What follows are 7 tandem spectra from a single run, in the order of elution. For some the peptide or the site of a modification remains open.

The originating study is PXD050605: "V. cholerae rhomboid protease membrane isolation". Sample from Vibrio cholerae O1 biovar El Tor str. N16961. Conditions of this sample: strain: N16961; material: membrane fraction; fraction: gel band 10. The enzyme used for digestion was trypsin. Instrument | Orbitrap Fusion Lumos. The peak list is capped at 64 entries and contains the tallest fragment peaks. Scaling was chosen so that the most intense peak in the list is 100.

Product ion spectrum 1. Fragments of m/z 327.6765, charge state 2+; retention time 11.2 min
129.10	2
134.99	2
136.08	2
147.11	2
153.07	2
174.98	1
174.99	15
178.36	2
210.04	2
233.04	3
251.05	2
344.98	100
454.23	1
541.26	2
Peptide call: unassigned
Precursor neutral mass: 653.338 Da

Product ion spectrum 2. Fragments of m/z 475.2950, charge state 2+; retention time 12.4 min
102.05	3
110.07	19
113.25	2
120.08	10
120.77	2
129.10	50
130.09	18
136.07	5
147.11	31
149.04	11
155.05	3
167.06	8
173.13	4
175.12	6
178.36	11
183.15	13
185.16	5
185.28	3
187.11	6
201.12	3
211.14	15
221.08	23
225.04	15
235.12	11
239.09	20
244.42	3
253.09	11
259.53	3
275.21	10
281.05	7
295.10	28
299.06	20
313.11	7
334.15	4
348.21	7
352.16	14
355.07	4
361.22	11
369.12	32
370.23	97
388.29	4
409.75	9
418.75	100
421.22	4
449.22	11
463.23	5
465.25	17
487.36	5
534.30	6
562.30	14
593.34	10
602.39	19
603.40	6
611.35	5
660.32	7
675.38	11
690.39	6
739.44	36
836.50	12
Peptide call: LPHDVIKK
P(correct): 0.99
Other candidates: none in contention
Theoretical neutral mass: 948.5757 Da
Precursor error: -0.2 ppm
Intensity explained: 66%
Source protein: DUF4145 domain-containing protein (VC_0142, Q9KVK1)
Precursor neutral mass: 948.575 Da
Annotation:
110.07  imm. H
129.10  y1-H2O
130.09  y1-NH3
147.11  y1
183.15  a2
211.14  b2
235.12  internal PH
253.09  internal HD
275.21  y2
348.21  b3
352.16  internal HDV
361.22  y6-H2O 2+
370.23  y6 2+
388.29  y3
409.75  y7-H2O 2+
418.75  y7 2+
449.22  internal PHDV
463.23  b4
465.25  internal HDVI
487.36  y4
562.30  b5
602.39  y5
675.38  b6
690.39  internal PHDVIK
739.44  y6
836.50  y7

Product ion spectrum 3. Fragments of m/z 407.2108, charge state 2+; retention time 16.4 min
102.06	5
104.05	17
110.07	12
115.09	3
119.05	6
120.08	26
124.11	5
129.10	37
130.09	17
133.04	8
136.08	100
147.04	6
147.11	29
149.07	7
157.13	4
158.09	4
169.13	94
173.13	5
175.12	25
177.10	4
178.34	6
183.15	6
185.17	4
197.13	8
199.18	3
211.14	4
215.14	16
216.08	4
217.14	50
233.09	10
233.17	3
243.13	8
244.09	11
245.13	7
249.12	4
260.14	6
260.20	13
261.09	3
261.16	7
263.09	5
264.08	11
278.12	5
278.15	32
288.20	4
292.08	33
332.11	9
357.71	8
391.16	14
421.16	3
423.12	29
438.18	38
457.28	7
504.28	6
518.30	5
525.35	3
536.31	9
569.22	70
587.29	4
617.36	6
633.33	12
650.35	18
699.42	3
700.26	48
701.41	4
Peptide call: no confident match
Precursor neutral mass: 812.407 Da

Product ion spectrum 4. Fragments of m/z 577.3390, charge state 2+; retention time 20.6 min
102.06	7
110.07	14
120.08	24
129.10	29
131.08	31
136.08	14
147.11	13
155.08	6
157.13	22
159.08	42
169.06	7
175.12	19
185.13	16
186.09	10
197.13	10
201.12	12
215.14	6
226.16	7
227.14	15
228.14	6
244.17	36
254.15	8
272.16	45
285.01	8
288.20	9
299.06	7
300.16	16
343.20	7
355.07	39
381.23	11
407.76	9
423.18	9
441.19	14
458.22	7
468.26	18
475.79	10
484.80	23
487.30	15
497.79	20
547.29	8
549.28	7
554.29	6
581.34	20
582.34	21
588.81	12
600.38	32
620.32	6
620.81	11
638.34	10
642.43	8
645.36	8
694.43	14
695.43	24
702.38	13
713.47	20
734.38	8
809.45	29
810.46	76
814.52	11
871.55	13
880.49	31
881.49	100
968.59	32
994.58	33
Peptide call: GQPGTAIQLLR
P(correct): 0.90
Other candidates: none in contention
Theoretical neutral mass: 1152.6615 Da
Precursor error: +1.7 ppm
Intensity explained: 15%
Source protein: DNA repair protein (VC_1909, Q9KQT9)
Precursor neutral mass: 1152.663 Da
Annotation:
169.06  b2-NH3
175.12  y1
186.09  b2
288.20  y2
407.76  y7 2+
475.79  y9-H2O 2+
484.80  y9 2+
642.43  y5
713.47  y6
814.52  y7
871.55  y8
968.59  y9
Likely co-fragmented peptide: SALADLLSHPK [z=2] - y1 147.11, b2 159.08, y2 244.17, b3 272.16, y3 381.23, b5 458.22, y4 468.26, y5 581.34, y6 694.43, y7 809.45, y8 880.49

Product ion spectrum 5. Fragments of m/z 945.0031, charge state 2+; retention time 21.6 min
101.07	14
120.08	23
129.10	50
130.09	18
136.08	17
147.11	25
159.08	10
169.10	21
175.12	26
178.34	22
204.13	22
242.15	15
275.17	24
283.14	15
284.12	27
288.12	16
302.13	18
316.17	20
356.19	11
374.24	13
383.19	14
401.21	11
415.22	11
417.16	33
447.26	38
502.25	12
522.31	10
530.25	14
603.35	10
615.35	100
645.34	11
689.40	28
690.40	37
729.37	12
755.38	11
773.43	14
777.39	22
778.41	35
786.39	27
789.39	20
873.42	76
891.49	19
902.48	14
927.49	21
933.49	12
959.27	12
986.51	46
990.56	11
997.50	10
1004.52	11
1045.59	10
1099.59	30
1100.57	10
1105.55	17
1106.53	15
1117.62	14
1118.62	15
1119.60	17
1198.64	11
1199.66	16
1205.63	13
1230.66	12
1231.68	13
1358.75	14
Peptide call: VDSVLQQEVLYPGQSVK
P(correct): 0.99
Other candidates: none in contention
Theoretical neutral mass: 1887.9942 Da
Precursor error: -1.3 ppm
Intensity explained: 31%
Source protein: SpoOM-related protein (VC_0039, Q9KVV0)
Precursor neutral mass: 1887.992 Da
Annotation:
101.07  imm. Q
129.10  y1-H2O
130.09  y1-NH3
136.08  imm. Y
147.11  y1
283.14  internal PGQ
284.12  b3-H2O
302.13  b3
383.19  b4-H2O
401.21  b4
615.35  y6
778.41  y7
891.49  y8
990.56  y9
1119.60  y10
1230.66  y11-NH3
Likely co-fragmented peptide: TGEEIKIAAANVPAFVAGK [z=2] - b2 159.08, y2 204.13, y3 275.17, b3 288.12, y4 374.24, b4 417.16, b5 530.25, y7 689.40

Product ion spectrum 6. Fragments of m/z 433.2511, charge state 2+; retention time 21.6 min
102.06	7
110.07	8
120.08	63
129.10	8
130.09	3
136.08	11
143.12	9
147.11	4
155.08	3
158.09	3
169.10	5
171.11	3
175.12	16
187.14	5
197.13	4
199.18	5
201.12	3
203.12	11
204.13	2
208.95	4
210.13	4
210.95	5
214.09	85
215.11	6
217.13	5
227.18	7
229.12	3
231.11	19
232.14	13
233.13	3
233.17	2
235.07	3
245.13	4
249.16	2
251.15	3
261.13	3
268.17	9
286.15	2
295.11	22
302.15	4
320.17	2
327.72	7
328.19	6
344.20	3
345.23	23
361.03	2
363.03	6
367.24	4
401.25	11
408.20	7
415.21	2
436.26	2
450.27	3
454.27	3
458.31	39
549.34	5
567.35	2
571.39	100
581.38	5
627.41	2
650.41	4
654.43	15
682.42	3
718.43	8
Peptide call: FM[Oxidation]LLIGR
P(correct): 0.99
Other candidates: none in contention
Theoretical neutral mass: 864.4891 Da
Precursor error: -1.7 ppm
Intensity explained: 59%
Source protein: Transcriptional regulator, TetR family (VC_1741, Q9KRA1)
Precursor neutral mass: 864.488 Da
Annotation:
120.08  imm. F
143.12  internal IG-CO
158.09  y1-NH3
171.11  internal IG
175.12  y1
199.18  internal LL-CO
215.11  y2-NH3
227.18  internal LL
231.11  b2-CH4SO
232.14  y2
233.13  internal M[Oxidation]L-CO
261.13  internal M[Oxidation]L
295.11  b2
328.19  y3-NH3
344.20  b3-CH4SO
345.23  y3
401.25  parent-CH4SO 2+
408.20  b3
458.31  y4
571.39  y5
654.43  y6-CH4SO
718.43  y6

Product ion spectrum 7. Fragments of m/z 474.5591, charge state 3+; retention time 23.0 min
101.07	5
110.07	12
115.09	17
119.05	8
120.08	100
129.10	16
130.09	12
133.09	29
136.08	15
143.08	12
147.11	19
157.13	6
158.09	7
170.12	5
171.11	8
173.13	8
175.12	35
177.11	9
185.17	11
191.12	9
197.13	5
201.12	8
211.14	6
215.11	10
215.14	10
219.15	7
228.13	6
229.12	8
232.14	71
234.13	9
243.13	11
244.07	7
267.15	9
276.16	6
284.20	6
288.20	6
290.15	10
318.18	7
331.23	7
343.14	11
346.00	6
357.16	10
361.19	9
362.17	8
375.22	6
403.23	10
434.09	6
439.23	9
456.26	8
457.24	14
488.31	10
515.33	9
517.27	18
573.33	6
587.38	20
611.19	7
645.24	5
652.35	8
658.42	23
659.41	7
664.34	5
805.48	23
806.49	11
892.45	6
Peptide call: NFMHDLFNIDR
P(correct): 0.99
Other candidates: none in contention
Theoretical neutral mass: 1420.6558 Da
Precursor error: -0.2 ppm
Intensity explained: 27%
Source protein: Outer membrane protein assembly factor BamD (bamD, Q9KU21)
Precursor neutral mass: 1420.655 Da
Annotation:
110.07  imm. H
120.08  imm. F
158.09  y1-NH3
175.12  y1
234.13  a2
290.15  y2
403.23  y3
517.27  y4
645.24  b5
664.34  y5
892.45  y7